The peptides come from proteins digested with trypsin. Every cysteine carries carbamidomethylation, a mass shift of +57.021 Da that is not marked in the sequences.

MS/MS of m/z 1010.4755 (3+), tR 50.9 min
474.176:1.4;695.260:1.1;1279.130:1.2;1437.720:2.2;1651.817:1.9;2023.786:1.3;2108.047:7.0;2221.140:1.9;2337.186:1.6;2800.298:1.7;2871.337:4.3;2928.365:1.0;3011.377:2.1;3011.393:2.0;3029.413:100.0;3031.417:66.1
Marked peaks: {"1437.720": "y13", "1651.817": "y15 +VD", "2108.047": "y20", "2221.140": "y21 +I", "2800.298": "y26", "2871.337": "y27 +A", "474.176": "b5", "3029.413": "parent"}
Top candidate: SAAEDGYDISGAQIVDPATSEKTQGYIDK - highly likely, 90%
Chemical formula: C129H201N33O51; Theoretical neutral mass: 3028.4149 Da; Mass error: -3.4 ppm; Intensity explained: 61%; Backbone bonds with an ion: 7 of 28; Precursor neutral mass: 3028.405 Da